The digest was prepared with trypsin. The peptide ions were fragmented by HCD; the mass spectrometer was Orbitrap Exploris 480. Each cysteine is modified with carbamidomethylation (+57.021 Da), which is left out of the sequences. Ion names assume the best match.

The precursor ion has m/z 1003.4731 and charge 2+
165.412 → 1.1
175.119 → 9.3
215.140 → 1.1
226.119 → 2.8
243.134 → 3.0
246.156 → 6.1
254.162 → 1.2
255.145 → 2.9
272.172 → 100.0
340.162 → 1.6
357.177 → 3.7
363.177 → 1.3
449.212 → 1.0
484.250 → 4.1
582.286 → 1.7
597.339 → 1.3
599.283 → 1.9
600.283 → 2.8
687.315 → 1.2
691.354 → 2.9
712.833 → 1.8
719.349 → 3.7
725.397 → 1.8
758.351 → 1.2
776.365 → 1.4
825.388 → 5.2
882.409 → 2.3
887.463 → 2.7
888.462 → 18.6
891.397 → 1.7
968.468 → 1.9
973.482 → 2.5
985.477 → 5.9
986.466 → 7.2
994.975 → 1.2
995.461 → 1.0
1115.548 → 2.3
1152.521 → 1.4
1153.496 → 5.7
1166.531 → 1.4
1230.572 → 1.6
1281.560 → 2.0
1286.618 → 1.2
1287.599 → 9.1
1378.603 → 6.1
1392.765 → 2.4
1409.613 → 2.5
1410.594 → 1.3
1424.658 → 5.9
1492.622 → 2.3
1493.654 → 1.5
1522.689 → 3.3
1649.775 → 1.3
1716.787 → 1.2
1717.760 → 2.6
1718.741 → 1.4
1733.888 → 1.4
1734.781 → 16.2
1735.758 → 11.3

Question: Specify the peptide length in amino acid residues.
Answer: 17 residues in total.

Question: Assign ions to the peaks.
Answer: 175.119 is y1 +R; 272.172 is y2 +P; 484.250 is y4 +PD; 597.339 is y5 +L; 725.397 is y6 +Q; 1115.548 is y9 +FNE; 1230.572 is y10 +N(deam); 1287.599 is y11 +G; 1424.658 is y12 +H; 712.833 is y12^2; 1649.775 is y14 +PQ; 825.388 is y14^2; 882.409 is y15^2 +N; 243.134 is b2 +LE; 357.177 is b3 +N; 582.286 is b5 +PQ; 719.349 is b6 +H; 776.365 is b7 +G; 891.397 is b8 +N(deam); 1152.521 is b10 +FN; 1281.560 is b11 +E; 1409.613 is b12 +Q; 1522.689 is b13 +L; 1734.781 is b15 +PD; 254.162 is y2-H2O; 255.145 is y2-NH3; 758.351 is b7-H2O; 1717.760 is b15-NH3; 215.140 is a2; 691.354 is a6; 226.119 is internal PQ; 340.162 is internal NPQ; 363.177 is internal PQH

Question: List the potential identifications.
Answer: LENPQHGN(deam)FNEQLPDPR (high)

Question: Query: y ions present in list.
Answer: y1, y2, y4, y5, y6, y9, y10, y11, y12, y14 and y15.

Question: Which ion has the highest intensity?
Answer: mz=272.172; ion=y2; description=the last 2 residues (PR), charge 1+

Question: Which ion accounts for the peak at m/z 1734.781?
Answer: The signal at m/z 1734.781 is annotated b15: the first 15 residues (LENPQHGNFNEQLPD), charge 1+.